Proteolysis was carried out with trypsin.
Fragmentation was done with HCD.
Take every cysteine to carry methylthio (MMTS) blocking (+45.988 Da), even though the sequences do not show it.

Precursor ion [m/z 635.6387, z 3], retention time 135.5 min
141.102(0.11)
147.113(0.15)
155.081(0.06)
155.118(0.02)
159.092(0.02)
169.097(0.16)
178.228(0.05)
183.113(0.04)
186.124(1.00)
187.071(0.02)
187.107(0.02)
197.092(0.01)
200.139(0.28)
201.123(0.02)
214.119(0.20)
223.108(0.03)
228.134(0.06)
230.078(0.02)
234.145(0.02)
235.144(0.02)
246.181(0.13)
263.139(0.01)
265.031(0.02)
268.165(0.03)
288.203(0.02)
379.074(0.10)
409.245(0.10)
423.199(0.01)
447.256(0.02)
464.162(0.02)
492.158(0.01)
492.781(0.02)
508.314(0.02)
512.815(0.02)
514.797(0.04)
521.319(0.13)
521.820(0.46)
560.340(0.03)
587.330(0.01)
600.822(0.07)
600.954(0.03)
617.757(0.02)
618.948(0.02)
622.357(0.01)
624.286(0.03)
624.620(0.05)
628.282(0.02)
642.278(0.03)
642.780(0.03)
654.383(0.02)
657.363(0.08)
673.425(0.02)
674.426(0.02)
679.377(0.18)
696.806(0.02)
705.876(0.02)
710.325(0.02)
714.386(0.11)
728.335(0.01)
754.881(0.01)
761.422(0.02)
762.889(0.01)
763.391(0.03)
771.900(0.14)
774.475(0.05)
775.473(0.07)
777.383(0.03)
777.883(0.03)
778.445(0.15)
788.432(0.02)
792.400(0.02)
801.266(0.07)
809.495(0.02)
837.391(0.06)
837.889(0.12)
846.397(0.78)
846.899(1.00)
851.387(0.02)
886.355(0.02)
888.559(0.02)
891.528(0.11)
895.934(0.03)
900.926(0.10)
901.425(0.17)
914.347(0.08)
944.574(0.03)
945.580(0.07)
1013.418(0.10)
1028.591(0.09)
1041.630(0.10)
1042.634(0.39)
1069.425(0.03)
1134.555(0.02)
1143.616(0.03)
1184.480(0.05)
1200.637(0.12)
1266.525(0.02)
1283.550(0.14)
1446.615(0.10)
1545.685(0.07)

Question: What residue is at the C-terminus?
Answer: Lysine [K].

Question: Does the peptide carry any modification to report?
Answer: Negative.

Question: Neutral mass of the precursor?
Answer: Neutral mass = 3 × (m/z − 1.00728) = 1903.894 Da.

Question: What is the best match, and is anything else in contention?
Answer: NVCDNLGDHLVGNVYVK
Estimated confidence: 99%

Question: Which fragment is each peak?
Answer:
846.899: y15(2+) iso1
186.124: a2
846.397: y15(2+)
214.119: b2
679.377: y6
778.445: y7
147.113: y1
1283.550: b12
771.900: y14(2+)
246.181: y2
1200.637: y11
837.889: y15-NH3(2+)
891.528: y8
714.386: y13(2+)
409.245: y3
379.074: int. CDN
1028.591: y9
657.363: y12(2+)
600.822: y11(2+)
837.391: y15-H2O(2+)
514.797: y9(2+)
1143.616: y10
895.934: y16(2+)
642.780: b12(2+) iso1
642.278: b12(2+)
763.391: y14-NH3(2+)
705.876: y13-NH3(2+)
761.422: y7-NH3
265.031: int. CD
508.314: y4
235.144: int. VY-CO
1266.525: b12-NH3
230.078: int. DN
263.139: int. VY
622.357: y5
197.092: b2-NH3
492.158: int. CDNL
762.889: y14-H2O(2+)
423.199: int. LGDH
Apparently also in the isolation window: NIPGITLLNVSK [z=2] - b2 228.134, y2 234.145, y4 447.256, y5 560.340, y6 673.425, y7 774.475, y9 944.574, y10 1041.630